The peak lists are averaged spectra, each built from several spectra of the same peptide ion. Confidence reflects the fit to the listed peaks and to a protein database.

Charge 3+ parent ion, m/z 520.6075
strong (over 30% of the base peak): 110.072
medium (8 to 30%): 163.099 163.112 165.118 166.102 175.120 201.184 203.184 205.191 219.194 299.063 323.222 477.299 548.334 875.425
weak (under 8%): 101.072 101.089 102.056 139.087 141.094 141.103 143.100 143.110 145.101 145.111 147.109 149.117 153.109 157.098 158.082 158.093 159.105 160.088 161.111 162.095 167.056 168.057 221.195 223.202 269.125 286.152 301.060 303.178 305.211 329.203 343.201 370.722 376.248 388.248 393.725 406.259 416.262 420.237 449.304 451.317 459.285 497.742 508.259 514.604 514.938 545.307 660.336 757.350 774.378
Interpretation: [iTRAQ8plex]-TAAHTNDELQR
Assignment confidence: 99%
Modified residues: an iTRAQ 8-plex tag on the N-terminus
Chemical formula: C57[13C]7H106N21[15N]O23
Calculated monoisotopic mass: 1558.8006 Da
Intensity explained: 47%
Backbone bonds with an ion: 10 of 10
Protein match: Dipeptidyl carboxypeptidase (dcp, P24171)
Labelled peaks: {"101.072": "imm. Q", "102.056": "imm. E", "110.072": "imm. H", "158.093": "y1-NH3", "175.120": "y1", "286.152": "y2-NH3", "303.178": "y2", "305.211": "cleaved tag", "343.201": "b4^2", "393.725": "b5^2", "406.259": "b1", "416.262": "y3", "449.304": "a2", "459.285": "b2-H2O", "477.299": "b2", "497.742": "y8-H2O^2", "508.259": "b7^2", "514.604": "p-H2O^3", "514.938": "p-NH3^3", "545.307": "y4", "548.334": "b3", "660.336": "y5", "757.350": "y6-NH3", "774.378": "y6", "875.425": "y7"}

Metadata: Organism(s): Escherichia coli. Peptides were fragmented with HCD.